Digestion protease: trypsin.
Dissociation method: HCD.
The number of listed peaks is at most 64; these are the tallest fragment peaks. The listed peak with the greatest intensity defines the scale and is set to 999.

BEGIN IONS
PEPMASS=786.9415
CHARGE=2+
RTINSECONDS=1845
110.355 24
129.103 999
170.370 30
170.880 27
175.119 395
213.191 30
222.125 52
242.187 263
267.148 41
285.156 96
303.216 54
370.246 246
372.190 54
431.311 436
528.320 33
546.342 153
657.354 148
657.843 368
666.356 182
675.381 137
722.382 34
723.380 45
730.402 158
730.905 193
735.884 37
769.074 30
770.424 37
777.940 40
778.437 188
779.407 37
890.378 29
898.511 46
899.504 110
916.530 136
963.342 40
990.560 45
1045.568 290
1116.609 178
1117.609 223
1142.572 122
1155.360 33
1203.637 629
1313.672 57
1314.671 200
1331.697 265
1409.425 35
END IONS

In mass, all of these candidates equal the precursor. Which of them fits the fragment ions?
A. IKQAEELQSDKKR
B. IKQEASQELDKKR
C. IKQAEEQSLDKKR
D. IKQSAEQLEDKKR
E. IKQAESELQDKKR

Answer D: IKQSAEQLEDKKR.

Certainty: firm, 99%
Fragment matches: y1 175.119 | y2 303.216 | y3 431.311 | y4 546.342 | y5 675.381 | y7 916.530 | y8 1045.568 | y9 1116.609 | y10 1203.637 | y11 1331.697 | y11++ 666.356 | y12++ 730.402 | b2 242.187 | b3 370.246 | b5 528.320 | b6 657.354 | b8 898.511 | b10 1142.572 | y7-NH3 899.504 | y11-H2O 1313.672 | y11-NH3 1314.671 | y11-NH3++ 657.843 | precursor-H2O++ 777.940 | precursor-NH3++ 778.437 | y12++ iso1 730.905 | y9 iso1 1117.609